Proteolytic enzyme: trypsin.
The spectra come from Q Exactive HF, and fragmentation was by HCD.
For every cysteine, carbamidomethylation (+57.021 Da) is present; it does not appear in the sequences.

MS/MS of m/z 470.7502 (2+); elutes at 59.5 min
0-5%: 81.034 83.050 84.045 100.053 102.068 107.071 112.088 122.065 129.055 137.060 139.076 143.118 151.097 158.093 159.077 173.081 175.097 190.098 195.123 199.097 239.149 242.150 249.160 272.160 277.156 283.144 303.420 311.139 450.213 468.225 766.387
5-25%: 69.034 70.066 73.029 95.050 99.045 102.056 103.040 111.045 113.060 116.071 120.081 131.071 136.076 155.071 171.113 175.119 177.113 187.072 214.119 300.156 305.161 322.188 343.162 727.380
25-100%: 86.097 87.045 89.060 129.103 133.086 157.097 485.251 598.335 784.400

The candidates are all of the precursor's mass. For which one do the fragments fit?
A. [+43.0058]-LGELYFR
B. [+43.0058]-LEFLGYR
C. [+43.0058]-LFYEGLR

[+43.0058]-LGELYFR, listed as A. Matching the b and y ions to the spectrum gives 9 for A, 4 for B and 4 for C.

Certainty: very likely
Assignments: 86.097 [imm(L/I)], 129.103 [a1], 784.400 [y6], 598.335 [y4], 485.251 [y3], 157.097 [b1], 175.119 [y1], 214.119 [b2], 300.156 [internal-GEL], 322.188 [y2], 102.056 [imm(E)], 727.380 [y5], 305.161 [y2-NH3], 187.072 [internal-GE], 136.076 [imm(Y)], 343.162 [b3], 120.081 [imm(F)], 283.144 [internal-YF-CO], 468.225 [y3-NH3], 158.093 [y1-NH3], 112.088 [imm(R-NH3)], 249.160 [internal-LY-CO], 84.045 [imm(E-H2O)], 277.156 [internal-LY], 311.139 [internal-YF], 159.077 [internal-GE-CO]